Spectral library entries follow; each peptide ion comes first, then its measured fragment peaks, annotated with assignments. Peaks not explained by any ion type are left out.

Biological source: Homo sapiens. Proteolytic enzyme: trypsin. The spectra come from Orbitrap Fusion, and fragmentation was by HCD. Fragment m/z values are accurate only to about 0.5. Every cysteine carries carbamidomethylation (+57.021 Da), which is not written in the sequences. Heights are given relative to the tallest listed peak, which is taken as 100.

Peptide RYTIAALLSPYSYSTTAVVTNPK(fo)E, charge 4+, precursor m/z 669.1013
130.1 <12> y1-H2O+, 136.1 <16> imm(Y), 148.1 <17> y1+, 304.2 <14> y2+
320.2 <5> b2+, 395.4 <13> b7++, 401.3 <100> y3+, 402.3 <16> y3+ isotope
495.6 <10> b9++, 515.3 <10> y4+, 534.4 <7> b4+, 605.4 <23> b5+
606.4 <12> b5+ isotope, 676.5 <65> b6+, 677.5 <21> b6+ isotope, 715.5 <6> y6+
761.5 <18> a7+, 789.6 <86> b7+, 790.6 <40> b7+ isotope, 874.6 <8> a8+
902.7 <23> b8+, 903.6 <15> b8+ isotope, 989.7 <30> b9+, 990.7 <17> b9+ isotope
How sure: 0.90